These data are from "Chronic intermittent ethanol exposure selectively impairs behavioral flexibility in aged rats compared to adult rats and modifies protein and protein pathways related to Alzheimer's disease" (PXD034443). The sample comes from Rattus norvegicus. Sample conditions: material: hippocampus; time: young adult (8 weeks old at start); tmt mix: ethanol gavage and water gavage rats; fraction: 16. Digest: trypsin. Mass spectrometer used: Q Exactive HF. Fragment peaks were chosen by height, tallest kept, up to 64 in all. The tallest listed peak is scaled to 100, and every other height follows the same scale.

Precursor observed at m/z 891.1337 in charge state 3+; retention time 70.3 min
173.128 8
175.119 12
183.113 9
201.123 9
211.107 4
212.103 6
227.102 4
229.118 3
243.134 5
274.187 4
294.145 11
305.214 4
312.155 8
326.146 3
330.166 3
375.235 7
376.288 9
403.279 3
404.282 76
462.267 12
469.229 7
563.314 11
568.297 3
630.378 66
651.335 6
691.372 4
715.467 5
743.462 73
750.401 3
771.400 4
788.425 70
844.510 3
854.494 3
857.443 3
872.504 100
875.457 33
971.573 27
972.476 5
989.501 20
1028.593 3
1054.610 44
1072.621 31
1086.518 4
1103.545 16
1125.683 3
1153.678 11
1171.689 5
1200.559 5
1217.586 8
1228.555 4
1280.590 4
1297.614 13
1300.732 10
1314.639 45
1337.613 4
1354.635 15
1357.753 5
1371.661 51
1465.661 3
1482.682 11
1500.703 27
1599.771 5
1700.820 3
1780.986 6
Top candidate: [+304.2071]-VPEIEVTVEGPNNNSPQTSTVR
Posterior probability: 99%
Mods: a TMTpro tag on the N-terminus | Calculated mass: 2670.3785 Da | Precursor error: +0.3 ppm | Bond coverage: 20 of 21 | Protein: General transcription factor II-I (Gtf2i, Q5U2Y1) | Position in protein: 662-683 | Organism: Rattus norvegicus | Observed mass: 2670.379 Da | Residues the ladder does not order: P2-E3
Fragment annotation:
173.128 8 int VT-CO
175.119 12 y(1)
183.113 9 int VT-H2O
201.123 9 int VT
211.107 4 int EV-H2O
212.103 6 int PN
227.102 4 int PE
229.118 3 int EV
243.134 5 int EI
274.187 4 y(2)
294.145 11 ?
305.214 4 cleaved tag
312.155 8 int EVT-H2O
326.146 3 int PNN
330.166 3 int EVT
375.235 7 y(3)
376.288 9 a(1)
403.279 3 ?
404.282 76 b(1)
462.267 12 y(4)
469.229 7 int PEIE
563.314 11 y(5)
568.297 3 int PEIEV
630.378 66 b(3)
651.335 6 ?
691.372 4 y(6)
715.467 5 a(4)
743.462 73 b(4)
750.401 3 ?
771.400 4 y(7)-NH3
788.425 70 y(7)
844.510 3 a(5)
854.494 3 b(5)-H2O
857.443 3 y(8)-H2O
872.504 100 b(5)
875.457 33 y(8)
971.573 27 b(6)
972.476 5 y(9)-NH3
989.501 20 y(9)
1028.593 3 ?
1054.610 44 b(7)-H2O
1072.621 31 b(7)
1086.518 4 y(10)-NH3
1103.545 16 y(10)
1125.683 3 ?
1153.678 11 b(8)-H2O
1171.689 5 b(8)
1200.559 5 y(11)-NH3
1217.586 8 y(11)
1228.555 4 ?
1280.590 4 ?
1297.614 13 y(12)-NH3
1300.732 10 b(9)
1314.639 45 y(12)
1337.613 4 ?
1354.635 15 y(13)-NH3
1357.753 5 b(10)
1371.661 51 y(13)
1465.661 3 ?
1482.682 11 y(14)-H2O
1500.703 27 y(14)
1599.771 5 y(15)
1700.820 3 y(16)
1780.986 6 ?